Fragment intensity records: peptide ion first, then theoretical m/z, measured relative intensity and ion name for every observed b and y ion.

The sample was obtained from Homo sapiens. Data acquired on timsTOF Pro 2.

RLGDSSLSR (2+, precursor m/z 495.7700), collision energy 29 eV
	442.2408;94 (b4)
	549.2991;21 (y5)
	616.3049;75 (b6)
	664.3260;68 (y6)
	721.3475;96 (y7)
	729.3890;65 (b7)
	816.4210;49 (b8)
	834.4316;100 (y8)

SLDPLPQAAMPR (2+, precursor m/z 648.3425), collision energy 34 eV
	272.1717;67 (y2)
	316.1503;88 (b3)
	403.2122;57 (y3)
	413.2031;51 (b4)
	474.2493;47 (y4)
	526.2871;76 (b5)
	545.2864;82 (y5)
	673.3450;34 (y6)
	770.3978;100 (y7)
	883.4818;13 (y8)
	980.5346;83 (y9)
	1095.5615;81 (y10)

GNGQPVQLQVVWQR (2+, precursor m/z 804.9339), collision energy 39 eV
	489.2568;100 (y3)
	553.2729;36 (b6)
	588.3253;13 (y4)
	681.3315;42 (b7)
	687.3937;39 (y5)
	794.4155;52 (b8)
	815.4523;22 (y6)
	922.4741;33 (b9)
	928.5363;44 (y7)
	1056.5948;33 (y8)
	1120.6110;27 (b11)
	1155.6633;17 (y9)
	1252.7161;24 (y10)

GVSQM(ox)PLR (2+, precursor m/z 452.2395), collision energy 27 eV
	385.2558;26 (y3)
	519.2231;77 (b5)
	532.2912;51 (y4)
	660.3497;100 (y5)
	747.3818;55 (y6)
	846.4502;75 (y7)

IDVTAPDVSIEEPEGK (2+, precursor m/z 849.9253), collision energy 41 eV
	328.1867;74 (b3)
	429.2344;44 (b4)
	430.2296;100 (y4)
	500.2715;76 (b5)
	597.3243;40 (b6)
	712.3512;52 (b7)
	801.3989;40 (y7)
	888.4309;30 (y8)
	987.4993;52 (y9)
	1199.5790;45 (y11)
	1270.6161;65 (y12)
	1371.6638;62 (y13)

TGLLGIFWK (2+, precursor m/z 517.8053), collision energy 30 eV
	272.1605;100 (b3)
	333.1921;65 (y2)
	480.2605;55 (y3)
	593.3446;31 (y4)
	650.3661;65 (y5)
	763.4501;79 (y6)
	876.5342;11 (y7)
	933.5557;34 (y8)

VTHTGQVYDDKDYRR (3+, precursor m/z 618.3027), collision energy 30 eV
	439.2299;62 (b4)
	622.7990;33 (b11²⁺)
	624.3100;37 (b6)
	707.8391;100 (y11²⁺)
	758.3630;66 (y12²⁺)
	826.8924;46 (y13²⁺)

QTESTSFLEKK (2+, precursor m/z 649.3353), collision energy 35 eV
	275.2078;100 (y2)
	404.2504;60 (y3)
	517.3344;60 (y4)
	751.4349;6 (y6)
	852.4825;54 (y7)
	939.5146;44 (y8)
	1068.5571;59 (y9)
	1169.6049;36 (y10)

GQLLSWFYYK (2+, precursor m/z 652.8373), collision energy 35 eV
	299.1714;100 (b3)
	806.3872;97 (y5)
	893.4192;95 (y6)
	1006.5033;77 (y7)
	1119.5874;75 (y8)

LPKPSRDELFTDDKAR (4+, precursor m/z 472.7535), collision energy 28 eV
	246.1561;60 (y2)
	374.2510;34 (y3)
	483.2562;45 (y8²⁺)
	489.2780;65 (y4)
	604.3049;70 (y5)
	700.3644;66 (b12²⁺)
	705.3526;36 (y6)
	775.3839;100 (y13²⁺)
	839.4314;84 (y14²⁺)
	923.4945;27 (b8)
	965.5051;28 (y8)

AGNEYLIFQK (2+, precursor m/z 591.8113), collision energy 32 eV
	243.1088;100 (b3)
	422.2398;95 (y3)
	648.4079;43 (y5)
	811.4713;47 (y6)
	940.5139;62 (y7)

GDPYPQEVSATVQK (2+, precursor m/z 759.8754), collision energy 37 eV
	270.1085;72 (b3)
	374.2398;28 (y3)
	433.1718;99 (b4)
	475.2875;81 (y4)
	530.2245;5 (b5)
	546.3246;51 (y5)
	633.3566;38 (y6)
	658.2831;47 (b6)
	732.4250;59 (y7)
	861.4677;44 (y8)
	886.3941;20 (b8)
	989.5262;42 (y9)
	1044.4633;50 (b10)
	1086.5790;100 (y10)
	1249.6423;45 (y11)
	1346.6951;34 (y12)

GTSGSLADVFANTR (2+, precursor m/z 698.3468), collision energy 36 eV
	390.1619;99 (b5)
	608.3151;70 (y5)
	689.3101;48 (b8)
	707.3835;81 (y6)
	822.4105;45 (y7)
	893.4476;100 (y8)
	1006.5316;80 (y9)
	1093.5636;39 (y10)